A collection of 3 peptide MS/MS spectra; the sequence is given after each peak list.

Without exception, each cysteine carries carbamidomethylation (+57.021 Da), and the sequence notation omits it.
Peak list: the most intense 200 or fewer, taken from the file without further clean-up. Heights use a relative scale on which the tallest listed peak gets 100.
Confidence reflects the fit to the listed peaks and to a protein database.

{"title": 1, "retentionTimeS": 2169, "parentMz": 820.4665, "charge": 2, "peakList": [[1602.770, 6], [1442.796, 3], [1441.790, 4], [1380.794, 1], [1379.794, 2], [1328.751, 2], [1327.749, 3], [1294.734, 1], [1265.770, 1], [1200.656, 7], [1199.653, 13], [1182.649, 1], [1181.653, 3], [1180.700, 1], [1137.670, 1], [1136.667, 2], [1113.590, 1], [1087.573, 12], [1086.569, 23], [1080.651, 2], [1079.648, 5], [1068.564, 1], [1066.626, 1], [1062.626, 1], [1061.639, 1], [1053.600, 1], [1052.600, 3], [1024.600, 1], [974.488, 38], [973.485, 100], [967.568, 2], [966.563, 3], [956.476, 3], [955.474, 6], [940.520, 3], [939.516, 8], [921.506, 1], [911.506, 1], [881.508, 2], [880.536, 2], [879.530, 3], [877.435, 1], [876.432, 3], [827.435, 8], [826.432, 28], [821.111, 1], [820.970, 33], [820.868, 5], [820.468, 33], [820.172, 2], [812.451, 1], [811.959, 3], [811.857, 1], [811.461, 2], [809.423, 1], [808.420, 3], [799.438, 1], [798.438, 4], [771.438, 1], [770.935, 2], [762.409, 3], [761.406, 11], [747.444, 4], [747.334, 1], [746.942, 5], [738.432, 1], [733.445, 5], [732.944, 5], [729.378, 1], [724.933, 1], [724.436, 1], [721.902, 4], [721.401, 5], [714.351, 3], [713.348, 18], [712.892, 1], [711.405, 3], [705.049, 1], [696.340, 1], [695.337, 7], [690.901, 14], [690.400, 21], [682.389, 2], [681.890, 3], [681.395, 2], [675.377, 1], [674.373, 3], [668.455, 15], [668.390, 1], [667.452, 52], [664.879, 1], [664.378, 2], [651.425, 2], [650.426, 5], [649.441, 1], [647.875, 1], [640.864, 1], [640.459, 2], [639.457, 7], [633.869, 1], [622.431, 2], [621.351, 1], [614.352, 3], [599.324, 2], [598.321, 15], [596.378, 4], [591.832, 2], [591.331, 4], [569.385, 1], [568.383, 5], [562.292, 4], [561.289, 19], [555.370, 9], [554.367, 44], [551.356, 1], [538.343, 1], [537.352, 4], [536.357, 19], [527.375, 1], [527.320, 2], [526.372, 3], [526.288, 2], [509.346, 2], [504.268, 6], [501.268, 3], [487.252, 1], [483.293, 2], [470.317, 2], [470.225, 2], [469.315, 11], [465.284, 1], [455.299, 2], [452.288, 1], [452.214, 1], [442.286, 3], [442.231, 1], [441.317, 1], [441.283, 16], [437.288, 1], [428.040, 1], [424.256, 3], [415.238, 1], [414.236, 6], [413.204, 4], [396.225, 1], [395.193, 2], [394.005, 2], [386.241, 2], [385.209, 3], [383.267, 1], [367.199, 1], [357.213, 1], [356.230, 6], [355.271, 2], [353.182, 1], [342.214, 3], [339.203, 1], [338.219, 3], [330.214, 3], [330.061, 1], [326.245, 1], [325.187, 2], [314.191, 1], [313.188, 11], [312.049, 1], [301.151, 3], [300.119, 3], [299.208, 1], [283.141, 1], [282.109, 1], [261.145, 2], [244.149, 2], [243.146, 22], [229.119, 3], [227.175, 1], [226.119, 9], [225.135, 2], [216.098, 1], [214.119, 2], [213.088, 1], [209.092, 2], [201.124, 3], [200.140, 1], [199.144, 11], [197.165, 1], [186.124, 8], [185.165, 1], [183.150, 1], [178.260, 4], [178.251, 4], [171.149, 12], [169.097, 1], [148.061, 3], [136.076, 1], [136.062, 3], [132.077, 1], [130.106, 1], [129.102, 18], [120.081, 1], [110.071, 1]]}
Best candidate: VVNKLIPDSIGKDIE
P(correct): 99%
Other candidates: n/a
Fragment annotation: y1 at 148.061; y2 at 261.145; y4 at 504.268; y5 at 561.289; y6 at 674.373; y7 at 761.406; y8 at 876.432; y9 at 973.485; y10 at 1086.569; y11 at 1199.653; y12 at 1327.749; y12 2+ at 664.378; y13 at 1441.790; y13 2+ at 721.401; y14 2+ at 770.935; b2 at 199.144; b3 at 313.188; b4 at 441.283; b5 at 554.367; b6 at 667.452; b8 at 879.530; b9 at 966.563; b10 at 1079.648; b11 at 1136.667; b13 at 1379.794; b13 2+ at 690.400; b14 2+ at 746.942; y9-H2O at 955.474; y10-H2O at 1068.564; y11-H2O at 1181.653; y11-H2O 2+ at 591.331; y13-NH3 2+ at 712.892; b4-NH3 at 424.256; b5-H2O at 536.357; b6-H2O at 649.441; b6-NH3 at 650.426; b10-H2O at 1061.639; b10-NH3 at 1062.626; b13-H2O 2+ at 681.395; b13-NH3 2+ at 681.890; b14-NH3 2+ at 738.432; a2 at 171.149; a5 at 526.372; a6 at 639.457; precursor-H2O 2+ at 811.461; precursor-NH3 2+ at 811.959; precursor 2+ at 820.468; GK internal at 186.124; SI internal at 201.124; PD internal at 213.088; VN internal at 214.119; LI internal at 227.175; DI internal at 229.119; NK internal at 243.146; PDS-H2O internal at 282.109; IGK internal at 299.208; PDS internal at 300.119; GKD internal at 301.151; VNK internal at 342.214; KLI internal at 355.271; NKL internal at 356.230; KDI internal at 357.213; SIGK internal at 386.241; IPDS internal at 413.204; IGKD internal at 414.236; VNKL internal at 455.299; NKLI internal at 469.315; PDSIG internal at 470.225; PDSIGK internal at 598.321; NK internal 13C at 244.149; b3 13C at 314.191; IGKD internal 13C at 415.238; b4 13C at 442.286; NKLI internal 13C at 470.317; a5 13C at 527.375; b5 13C at 555.370; y5 13C at 562.292; y11-H2O 2+ 13C at 591.832; PDSIGK internal 13C at 599.324; a6 13C at 640.459; b6-NH3 13C at 651.425; y12 2+ 13C at 664.879; b6 13C at 668.455; y6 13C at 675.377; b13-NH3 2+ 13C at 682.389; b13 2+ 13C at 690.901; y13 2+ 13C at 721.902; b14 2+ 13C at 747.444; y7 13C at 762.409; y14 2+ 13C at 771.438; precursor 2+ 13C at 820.970; y8 13C at 877.435; b8 13C at 880.536; y9-H2O 13C at 956.476; b9 13C at 967.568; y9 13C at 974.488; b10 13C at 1080.651; y10 13C at 1087.573; b11 13C at 1137.670; y11-H2O 13C at 1182.649; y11 13C at 1200.656; y12 13C at 1328.751; b13 13C at 1380.794; y13 13C at 1442.796

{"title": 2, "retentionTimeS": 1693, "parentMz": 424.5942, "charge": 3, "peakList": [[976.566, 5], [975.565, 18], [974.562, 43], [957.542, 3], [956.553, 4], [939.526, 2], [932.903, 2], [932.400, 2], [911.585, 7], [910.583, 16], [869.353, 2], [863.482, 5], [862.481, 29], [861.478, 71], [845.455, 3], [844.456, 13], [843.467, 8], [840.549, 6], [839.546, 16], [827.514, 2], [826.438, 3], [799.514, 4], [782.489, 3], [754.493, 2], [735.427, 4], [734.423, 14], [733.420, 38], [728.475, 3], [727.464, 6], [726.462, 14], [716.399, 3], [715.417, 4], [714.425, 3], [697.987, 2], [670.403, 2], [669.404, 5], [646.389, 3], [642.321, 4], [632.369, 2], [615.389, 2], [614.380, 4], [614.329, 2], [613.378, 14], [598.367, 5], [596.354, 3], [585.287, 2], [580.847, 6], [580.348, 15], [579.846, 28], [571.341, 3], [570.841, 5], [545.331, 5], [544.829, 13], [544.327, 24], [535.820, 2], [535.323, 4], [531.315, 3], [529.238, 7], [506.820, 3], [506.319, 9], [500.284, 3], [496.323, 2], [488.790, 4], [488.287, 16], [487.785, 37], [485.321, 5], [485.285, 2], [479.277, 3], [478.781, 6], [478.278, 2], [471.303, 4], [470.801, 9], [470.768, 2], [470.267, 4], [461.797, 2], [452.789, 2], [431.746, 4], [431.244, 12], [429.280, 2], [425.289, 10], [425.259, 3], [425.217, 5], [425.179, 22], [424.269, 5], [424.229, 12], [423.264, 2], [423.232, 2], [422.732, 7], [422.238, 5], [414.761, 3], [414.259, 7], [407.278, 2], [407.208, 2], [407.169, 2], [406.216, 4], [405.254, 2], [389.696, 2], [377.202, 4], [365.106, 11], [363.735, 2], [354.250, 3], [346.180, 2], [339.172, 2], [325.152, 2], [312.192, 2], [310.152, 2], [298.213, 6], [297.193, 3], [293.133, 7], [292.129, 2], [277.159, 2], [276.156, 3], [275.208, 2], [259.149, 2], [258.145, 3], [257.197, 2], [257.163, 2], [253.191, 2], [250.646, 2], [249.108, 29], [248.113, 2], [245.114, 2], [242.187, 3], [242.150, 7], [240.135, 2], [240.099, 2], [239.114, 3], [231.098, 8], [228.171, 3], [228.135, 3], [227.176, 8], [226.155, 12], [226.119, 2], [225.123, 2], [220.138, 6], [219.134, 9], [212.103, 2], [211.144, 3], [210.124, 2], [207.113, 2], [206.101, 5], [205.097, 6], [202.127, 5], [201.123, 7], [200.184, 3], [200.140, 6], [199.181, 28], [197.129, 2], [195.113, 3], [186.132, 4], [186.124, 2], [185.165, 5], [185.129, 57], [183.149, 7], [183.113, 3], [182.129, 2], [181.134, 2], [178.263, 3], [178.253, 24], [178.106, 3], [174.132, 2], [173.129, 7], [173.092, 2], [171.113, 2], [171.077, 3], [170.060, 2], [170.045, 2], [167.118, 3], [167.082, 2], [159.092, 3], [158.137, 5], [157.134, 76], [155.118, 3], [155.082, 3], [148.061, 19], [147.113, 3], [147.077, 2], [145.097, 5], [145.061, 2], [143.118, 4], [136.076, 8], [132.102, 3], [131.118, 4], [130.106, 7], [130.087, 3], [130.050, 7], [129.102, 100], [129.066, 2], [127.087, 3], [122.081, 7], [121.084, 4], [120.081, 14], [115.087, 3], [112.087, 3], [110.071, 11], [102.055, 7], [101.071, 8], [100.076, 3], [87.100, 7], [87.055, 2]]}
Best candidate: IALLQSRLKTE
P(correct): 99%
Other candidates: n/a
Fragment annotation: y1 at 148.061; y2 at 249.108; y3 at 377.202; y5 at 646.389; y6 at 733.420; y7 at 861.478; y7 2+ at 431.244; y8 at 974.562; y8 2+ at 487.785; y9 2+ at 544.327; y10 2+ at 579.846; b2 at 185.129; b3 at 298.213; b7 at 782.489; y1-H2O at 130.050; y2-H2O at 231.098; y6-H2O at 715.417; y6-NH3 at 716.399; y7-H2O at 843.467; y7-NH3 at 844.456; y7-H2O 2+ at 422.238; y7-NH3 2+ at 422.732; y8-H2O at 956.553; y8-NH3 at 957.542; y8-H2O 2+ at 478.781; y9-H2O 2+ at 535.323; y10-H2O 2+ at 570.841; b2-H2O at 167.118; a2 at 157.134; a7 at 754.493; LL-CO internal at 199.181; LL internal at 227.176; LQ internal at 242.150; LK internal at 242.187; LQSR internal at 485.285; SRLK internal at 485.321; immonium Q at 101.071; immonium E at 102.055; immonium R-NH3 at 112.087; a2 13C at 158.137; b2 13C at 186.132; LL-CO internal 13C at 200.184; y7-NH3 2+ 13C at 423.232; y7 2+ 13C at 431.746; y8 2+ 13C at 488.287; y8 2+ 13C2 at 488.790; y9-H2O 2+ 13C at 535.820; y9 2+ 13C at 544.829; y9 2+ 13C2 at 545.331; y10-H2O 2+ 13C at 571.341; y10 2+ 13C at 580.348; y10 2+ 13C2 at 580.847; y6 13C at 734.423; y6 13C2 at 735.427; y7-NH3 13C at 845.455; y7 13C at 862.481; y7 13C2 at 863.482; y8 13C at 975.565; y8 13C2 at 976.566

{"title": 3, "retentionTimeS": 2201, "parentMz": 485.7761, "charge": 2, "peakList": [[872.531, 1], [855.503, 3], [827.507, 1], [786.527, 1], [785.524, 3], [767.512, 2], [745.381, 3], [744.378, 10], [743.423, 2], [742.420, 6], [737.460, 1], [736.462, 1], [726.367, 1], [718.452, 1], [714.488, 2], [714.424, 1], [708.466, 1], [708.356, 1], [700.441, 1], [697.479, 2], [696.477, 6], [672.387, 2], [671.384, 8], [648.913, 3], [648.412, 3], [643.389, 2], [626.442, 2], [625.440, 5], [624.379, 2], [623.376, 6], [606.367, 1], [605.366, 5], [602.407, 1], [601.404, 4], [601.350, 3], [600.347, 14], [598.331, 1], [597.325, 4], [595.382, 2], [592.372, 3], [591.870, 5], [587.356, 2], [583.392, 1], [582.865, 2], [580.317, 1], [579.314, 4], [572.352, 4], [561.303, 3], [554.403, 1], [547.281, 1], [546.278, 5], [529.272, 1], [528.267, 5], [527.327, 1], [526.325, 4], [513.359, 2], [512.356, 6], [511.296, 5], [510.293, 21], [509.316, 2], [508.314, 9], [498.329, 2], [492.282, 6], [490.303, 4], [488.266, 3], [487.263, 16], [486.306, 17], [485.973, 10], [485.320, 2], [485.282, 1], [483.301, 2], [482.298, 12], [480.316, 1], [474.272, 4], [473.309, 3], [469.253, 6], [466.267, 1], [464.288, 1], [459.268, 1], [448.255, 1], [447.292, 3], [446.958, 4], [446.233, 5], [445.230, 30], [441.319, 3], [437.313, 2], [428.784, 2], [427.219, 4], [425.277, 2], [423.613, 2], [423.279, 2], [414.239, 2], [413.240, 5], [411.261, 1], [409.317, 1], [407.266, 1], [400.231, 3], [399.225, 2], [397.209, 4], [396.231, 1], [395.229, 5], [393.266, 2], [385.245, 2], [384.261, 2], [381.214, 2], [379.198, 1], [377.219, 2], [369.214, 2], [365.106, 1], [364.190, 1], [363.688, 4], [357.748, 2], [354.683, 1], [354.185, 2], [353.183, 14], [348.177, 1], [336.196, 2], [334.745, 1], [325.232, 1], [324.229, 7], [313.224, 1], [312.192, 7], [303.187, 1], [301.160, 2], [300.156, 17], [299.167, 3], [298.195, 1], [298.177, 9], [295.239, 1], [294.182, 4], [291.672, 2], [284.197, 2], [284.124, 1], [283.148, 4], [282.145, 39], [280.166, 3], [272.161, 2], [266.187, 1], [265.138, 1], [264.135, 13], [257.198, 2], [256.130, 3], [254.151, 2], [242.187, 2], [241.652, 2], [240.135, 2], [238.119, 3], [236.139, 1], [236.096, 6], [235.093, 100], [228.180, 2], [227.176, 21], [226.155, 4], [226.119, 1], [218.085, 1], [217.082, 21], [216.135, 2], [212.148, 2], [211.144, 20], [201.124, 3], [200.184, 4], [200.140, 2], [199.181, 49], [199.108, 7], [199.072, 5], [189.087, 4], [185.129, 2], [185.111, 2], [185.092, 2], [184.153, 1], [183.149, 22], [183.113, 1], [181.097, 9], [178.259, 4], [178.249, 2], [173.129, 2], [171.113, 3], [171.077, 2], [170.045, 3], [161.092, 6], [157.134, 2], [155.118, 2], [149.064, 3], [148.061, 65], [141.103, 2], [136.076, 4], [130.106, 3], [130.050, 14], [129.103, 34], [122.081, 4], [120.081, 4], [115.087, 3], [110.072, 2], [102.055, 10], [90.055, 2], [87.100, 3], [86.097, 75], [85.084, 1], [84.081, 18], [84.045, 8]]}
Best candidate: ILPTTPISE
P(correct): 99%
Other candidates: n/a
Fragment annotation: y1 at 148.061; y2 at 235.093; y3 at 348.177; y4 at 445.230; y5 at 546.278; y7 at 744.378; b2 at 227.176; b3 at 324.229; b4 at 425.277; b5 at 526.325; b6 at 623.376; b7 at 736.462; y1-H2O at 130.050; y2-H2O at 217.082; y4-H2O at 427.219; y5-H2O at 528.267; y7-H2O at 726.367; b4-H2O at 407.266; b5-H2O at 508.314; b6-H2O at 605.366; b7-H2O at 718.452; a2 at 199.181; a5 at 498.329; a6 at 595.382; a7 at 708.466; PT-CO internal at 171.113; IS-CO internal at 173.129; PT-H2O internal at 181.097; IS-H2O internal at 183.113; LP-CO internal at 183.149; PT internal at 199.108; IS internal at 201.124; LP internal at 211.144; PIS-H2O internal at 280.166; PTT-H2O internal at 282.145; LPT-H2O internal at 294.182; PIS internal at 298.177; PTT internal at 300.156; LPT internal at 312.192; PTTP internal at 397.209; TPIS internal at 399.225; LPTT internal at 413.240; PTTPI internal at 510.293; PTTPIS internal at 597.325; immonium E-H2O at 84.045; immonium L/I at 86.097; immonium E at 102.055; immonium L/I 13C at 87.100; y1 13C at 149.064; LP-CO internal 13C at 184.153; a2 13C at 200.184; LP internal 13C at 212.148; y2-H2O 13C at 218.085; b2 13C at 228.180; y2 13C at 236.096; PTT-H2O internal 13C at 283.148; PTT internal 13C at 301.160; b3 13C at 325.232; y4 13C at 446.233; b5-H2O 13C at 509.316; PTTPI internal 13C at 511.296; b5 13C at 527.327; y5-H2O 13C at 529.272; y5 13C at 547.281; PTTPIS internal 13C at 598.331; b6-H2O 13C at 606.367; b6 13C at 624.379; b7 13C at 737.460; y7 13C at 745.381

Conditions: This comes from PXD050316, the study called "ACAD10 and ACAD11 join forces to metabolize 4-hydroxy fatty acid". Sample organism: Homo sapiens. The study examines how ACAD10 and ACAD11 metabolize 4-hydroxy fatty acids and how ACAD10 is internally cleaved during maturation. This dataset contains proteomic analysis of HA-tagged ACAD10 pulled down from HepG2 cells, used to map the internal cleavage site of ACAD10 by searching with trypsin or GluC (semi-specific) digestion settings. Recorded for this sample: material: cell lysate affinity pull-down; extract: anti-HA pull-down. Enzymatic digestion was performed using Glu-C. MS/MS on Orbitrap Fusion Lumos, fragmentation by HCD.